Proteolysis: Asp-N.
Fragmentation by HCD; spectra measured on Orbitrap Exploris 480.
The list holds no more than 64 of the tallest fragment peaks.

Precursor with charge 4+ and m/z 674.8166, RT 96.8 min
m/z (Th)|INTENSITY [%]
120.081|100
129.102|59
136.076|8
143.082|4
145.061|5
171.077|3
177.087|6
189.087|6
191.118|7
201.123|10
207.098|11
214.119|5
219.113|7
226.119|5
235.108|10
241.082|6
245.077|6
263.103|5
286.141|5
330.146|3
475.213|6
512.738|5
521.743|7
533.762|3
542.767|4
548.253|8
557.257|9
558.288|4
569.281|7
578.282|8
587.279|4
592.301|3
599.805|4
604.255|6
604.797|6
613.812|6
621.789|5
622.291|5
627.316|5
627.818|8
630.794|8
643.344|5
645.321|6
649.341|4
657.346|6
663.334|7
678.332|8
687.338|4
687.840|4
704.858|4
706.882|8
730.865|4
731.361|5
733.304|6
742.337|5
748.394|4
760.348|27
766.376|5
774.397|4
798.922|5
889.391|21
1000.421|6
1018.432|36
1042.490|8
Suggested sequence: DGLKGSSDEEFAAALYHFN(deam)HSLVTS (85%)
Formula: C119H174N30O42; Error: -1.1 ppm; Explained intensity: 56%; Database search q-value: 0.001; Precursor neutral mass: 2695.237 Da; Stretches of unproven order: D1-L3, K4-S6, A13-Y16, H17-N19, H20-V23, T24-S25
Explained peaks:
F immonium: 120.081
b10: 1018.432
b8: 760.348
b9: 889.391
y2: 207.098
int(FN(deam)-CO): 235.108
int(SL): 201.123
Y immonium: 136.076
y9: 1042.490
int(FA-CO): 191.118
int(FA): 219.113
b7: 645.321
b10-H2O: 1000.421
int(DE): 245.077
y2-H2O: 189.087
y14^2: 766.376
int(AAA): 214.119
y9-H2O^2: 512.738
int(FN(deam)): 263.103
a2: 145.061
y13^2 13C: 731.361
y6: 643.344
b3: 286.141
b8-H2O: 742.337
b7-H2O: 627.316
b6: 558.288
y13^2: 730.865
int(AA): 143.082